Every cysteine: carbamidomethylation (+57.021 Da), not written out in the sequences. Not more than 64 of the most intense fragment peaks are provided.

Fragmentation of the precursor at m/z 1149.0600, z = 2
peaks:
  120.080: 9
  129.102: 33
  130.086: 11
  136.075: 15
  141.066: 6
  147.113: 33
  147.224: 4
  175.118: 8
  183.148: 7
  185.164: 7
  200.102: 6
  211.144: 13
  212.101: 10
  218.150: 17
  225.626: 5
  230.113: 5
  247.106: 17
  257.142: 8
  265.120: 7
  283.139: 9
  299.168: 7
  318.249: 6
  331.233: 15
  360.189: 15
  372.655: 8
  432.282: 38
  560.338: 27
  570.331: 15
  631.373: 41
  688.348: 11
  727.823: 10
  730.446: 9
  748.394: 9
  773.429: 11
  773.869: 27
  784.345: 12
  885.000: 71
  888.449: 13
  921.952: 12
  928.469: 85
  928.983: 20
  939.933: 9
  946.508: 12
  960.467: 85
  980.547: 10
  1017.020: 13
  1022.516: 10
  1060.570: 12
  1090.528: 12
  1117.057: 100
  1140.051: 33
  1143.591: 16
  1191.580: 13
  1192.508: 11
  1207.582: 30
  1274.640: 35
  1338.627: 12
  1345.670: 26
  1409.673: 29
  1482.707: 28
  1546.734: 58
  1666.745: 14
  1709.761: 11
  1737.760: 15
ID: YTLPLYHAMM[Oxidation]GGSEVAQTLAK (confident)
Mods: oxidation on M10
Calculated monoisotopic mass: 2296.1232 Da
From protein: Aminopeptidase B (RNPEP, Q9H4A4)
Observed mass: 2296.105 Da
Order not shown by the fragments: Y1-T2, P4-Y6, S13-E14
Labelled peaks: 147.113 is y1; 218.150 is y2; 331.233 is y3; 432.282 is y4; 560.338 is y5; 631.373 is y6; 730.446 is y7; 946.508 is y9; 1060.570 is y11; 1207.582 is y12; 1338.627 is y13; 1409.673 is y14; 1546.734 is y15; 773.869 is y15++; 960.467 is y18++; 1017.020 is y19++; 265.120 is b2; 888.449 is b7; 1090.528 is b9; 784.345 is b14++; 1666.745 is b15; 129.102 is y1-H2O; 130.086 is y1-NH3; 1143.591 is y12-CH4SO; 1274.640 is y13-CH4SO; 1345.670 is y14-CH4SO; 928.469 is y18-CH4SO++; 247.106 is b2-H2O; 360.189 is b3-H2O; 570.331 is b5-H2O; 1140.051 is prec-H2O++; 183.148 is LP-CO internal; 200.102 is AQ internal; 211.144 is LP internal; 212.101 is QT-H2O internal; 230.113 is QT internal; 299.168 is VAQ internal; 136.075 is Y immonium

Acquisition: Biological source: Homo sapiens. Conditions of this sample: run type: fraction series; strain: HEK293; material: cells; dose: 1 mg peptide; fraction: 04. Proteins were proteolysed with trypsin. The data were collected using HCD fragmentation.